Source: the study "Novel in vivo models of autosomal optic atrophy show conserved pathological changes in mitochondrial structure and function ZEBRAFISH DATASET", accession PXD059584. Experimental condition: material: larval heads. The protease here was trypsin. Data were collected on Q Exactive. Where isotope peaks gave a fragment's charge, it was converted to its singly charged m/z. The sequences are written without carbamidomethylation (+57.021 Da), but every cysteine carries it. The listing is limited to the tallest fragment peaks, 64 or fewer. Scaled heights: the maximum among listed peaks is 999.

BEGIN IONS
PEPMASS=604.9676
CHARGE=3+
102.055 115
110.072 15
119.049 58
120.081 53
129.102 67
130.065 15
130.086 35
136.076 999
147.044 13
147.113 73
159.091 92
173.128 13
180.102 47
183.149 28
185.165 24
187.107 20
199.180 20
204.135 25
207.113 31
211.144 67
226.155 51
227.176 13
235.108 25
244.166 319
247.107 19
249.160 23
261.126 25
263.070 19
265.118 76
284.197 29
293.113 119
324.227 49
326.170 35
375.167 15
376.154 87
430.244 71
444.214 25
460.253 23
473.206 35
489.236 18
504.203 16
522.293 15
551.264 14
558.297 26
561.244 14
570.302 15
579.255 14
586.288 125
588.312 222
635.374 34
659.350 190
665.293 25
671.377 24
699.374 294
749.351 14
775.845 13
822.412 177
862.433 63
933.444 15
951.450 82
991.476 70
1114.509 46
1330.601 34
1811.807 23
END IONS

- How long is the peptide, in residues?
  A total of 15 residues.

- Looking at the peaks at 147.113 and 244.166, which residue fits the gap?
  The gap amounts to 97.053; the matching residue is proline (P) at residue mass 97.053.

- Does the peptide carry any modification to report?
  Affirmative: oxidation on M2.

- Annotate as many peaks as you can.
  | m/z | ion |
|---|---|
| 147.11 | y1 +K |
| 244.17 | y2 +P |
| 430.24 | y3 +W |
| 588.31 | y5 +GT |
| 659.35 | y6 +A |
| 822.41 | y7 +Y |
| 951.45 | y8 +E |
| 1114.51 | y9 +Y |
| 261.13 | b2 +LM(ox) |
| 376.15 | b3 +D |
| 473.21 | b4 +P |
| 586.29 | b5 +L |
| 699.37 | b6 +L |
| 862.43 | b7 +Y |
| 991.48 | b8 +E |
| 129.10 | y1-H2O |
| 130.09 | y1-NH3 |
| 226.16 | y2-H2O |
| 207.11 | y3-NH3 2+ |
| 570.30 | y5-H2O |
| 933.44 | y8-H2O |
| 522.29 | b5-CH4SO |
| 635.37 | b6-CH4SO |
| 558.30 | a5 |
| 671.38 | a6 |
| 183.15 | PL-CO internal |
| 199.18 | LL-CO internal |
| 211.14 | PL internal |
| 227.18 | LL internal |
| 235.11 | YA internal |
| 263.07 | M(ox)D internal |
| 265.12 | YE-CO internal |
| 293.11 | YE internal |
| 324.23 | PLL internal |
| 326.17 | DPL internal |
| 102.06 | immonium E |
| 136.08 | immonium Y |
| 159.09 | immonium W |

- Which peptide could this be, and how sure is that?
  {"LM(ox)DPLLYEYAGTWPK": 0.99}

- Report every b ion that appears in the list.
  b2, b3, b4, b5, b6, b7 and b8.

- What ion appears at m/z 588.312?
  The identity of the m/z 588.312 peak is y5: the last 5 residues (GTWPK), charge 1+.